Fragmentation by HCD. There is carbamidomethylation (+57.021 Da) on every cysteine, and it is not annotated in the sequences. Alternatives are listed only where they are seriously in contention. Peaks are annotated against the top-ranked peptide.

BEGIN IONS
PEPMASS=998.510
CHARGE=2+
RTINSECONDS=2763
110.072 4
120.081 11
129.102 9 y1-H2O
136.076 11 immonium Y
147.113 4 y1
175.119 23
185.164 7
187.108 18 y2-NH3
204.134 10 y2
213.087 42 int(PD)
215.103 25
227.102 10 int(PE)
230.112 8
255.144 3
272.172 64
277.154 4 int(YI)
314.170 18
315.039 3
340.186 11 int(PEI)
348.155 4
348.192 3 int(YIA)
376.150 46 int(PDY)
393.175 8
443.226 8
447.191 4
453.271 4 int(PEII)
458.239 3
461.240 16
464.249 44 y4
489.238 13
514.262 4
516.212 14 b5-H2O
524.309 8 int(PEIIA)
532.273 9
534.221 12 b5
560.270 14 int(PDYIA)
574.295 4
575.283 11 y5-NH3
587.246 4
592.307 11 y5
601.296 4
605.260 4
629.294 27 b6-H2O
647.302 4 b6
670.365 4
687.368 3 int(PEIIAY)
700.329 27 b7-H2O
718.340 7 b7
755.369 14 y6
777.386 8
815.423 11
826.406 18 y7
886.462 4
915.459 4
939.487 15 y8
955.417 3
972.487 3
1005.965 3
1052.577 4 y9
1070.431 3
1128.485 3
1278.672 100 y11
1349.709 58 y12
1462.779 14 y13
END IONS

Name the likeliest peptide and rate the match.
GTPDYIAPEIIAYQPYGK
Chance of being right: 0.99
Close rivals: -

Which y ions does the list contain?
y1, y2, y4, y5, y6, y7, y8, y9, y11, y12 and y13.

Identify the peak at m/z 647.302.
At m/z 647.302 the ion is b6, which denotes the first 6 residues (GTPDYI), charge 1+.